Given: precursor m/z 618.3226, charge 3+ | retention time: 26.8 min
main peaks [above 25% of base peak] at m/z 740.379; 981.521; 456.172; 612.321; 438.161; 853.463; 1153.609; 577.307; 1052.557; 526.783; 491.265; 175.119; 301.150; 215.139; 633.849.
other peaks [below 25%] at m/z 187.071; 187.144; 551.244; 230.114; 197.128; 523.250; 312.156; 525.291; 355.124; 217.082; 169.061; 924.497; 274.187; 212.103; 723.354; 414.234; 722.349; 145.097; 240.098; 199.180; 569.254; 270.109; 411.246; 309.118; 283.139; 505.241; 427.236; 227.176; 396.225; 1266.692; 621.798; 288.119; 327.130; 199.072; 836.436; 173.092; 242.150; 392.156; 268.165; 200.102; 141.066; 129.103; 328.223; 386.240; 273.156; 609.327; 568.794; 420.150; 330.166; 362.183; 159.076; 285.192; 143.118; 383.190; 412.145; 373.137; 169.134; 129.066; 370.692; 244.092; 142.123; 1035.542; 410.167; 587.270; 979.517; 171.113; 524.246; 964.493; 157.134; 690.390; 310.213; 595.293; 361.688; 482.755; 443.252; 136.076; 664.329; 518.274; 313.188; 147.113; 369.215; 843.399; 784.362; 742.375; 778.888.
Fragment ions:
- GA internal, 129.066
- TA-CO internal, 145.097
- a2, 159.076
- b2-H2O, 169.061
- TA internal, 173.092
- y1, 175.119
- b2, 187.071
- TL-CO internal, 187.144
- TL-H2O internal, 197.128
- DT-H2O internal, 199.072
- LI-CO internal, 199.180
- AGA internal, 200.102
- TL internal, 215.139
- DT internal, 217.082
- LI internal, 227.176
- a3, 230.114
- b3-H2O, 240.098
- IQ internal, 242.150
- GAD internal, 244.092
- ADT-H2O internal, 270.109
- y2, 274.187
- ADT internal, 288.119
- TAGA internal, 301.150
- TLI-H2O internal, 310.213
- DTL-H2O internal, 312.156
- AIQ internal, 313.188
- TLI internal, 328.223
- DTL internal, 330.166
- b4-H2O, 355.124
- y6-H2O 2+, 361.688
- y6-NH3 2+, 362.183
- y6 2+, 370.692
- b4, 373.137
- y3, 411.246
- y7 2+, 427.236
- DTLI internal, 443.252
- b5-H2O, 456.172
- y9-NH3 2+, 482.755
- y9 2+, 491.265
- y10-NH3 2+, 518.274
- y4, 525.291
- y10 2+, 526.783
- y11-NH3 2+, 568.794
- b6-H2O, 569.254
- y11 2+, 577.307
- b6, 587.270
- y5-NH3, 595.293
- y5, 612.321
- y12 2+, 633.849
- y13 2+, 690.390
- y6-NH3, 723.354
- y6, 740.379
- y7-NH3, 836.436
- y7, 853.463
- y8, 924.497
- y9-NH3, 964.493
- y9, 981.521
- y10-NH3, 1035.542
- y10, 1052.557
- y11, 1153.609
- y12, 1266.692
Peptide: EGADTLITAGAIQSNHVR (firm)
Modified residues: none
Elemental formula: C77H129N25O28
Precursor mass error: +1.1 ppm
Explained intensity: 78%
Cleavages seen: 15 of 17
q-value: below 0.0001
Measured neutral mass: 1851.946 Da
Stretches of unproven order: E1-G2, A3-D4

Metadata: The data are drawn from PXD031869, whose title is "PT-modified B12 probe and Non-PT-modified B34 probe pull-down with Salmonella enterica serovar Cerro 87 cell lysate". Taxon: Salmonella enterica subsp. enterica serovar Cerro. Sample conditions: strain: Cerro 87; material: cell lysate pull-down; medium: LB; treatment: PT-modified DNA probe B12 pull-down. The digest was prepared with trypsin. Data acquired on Q Exactive.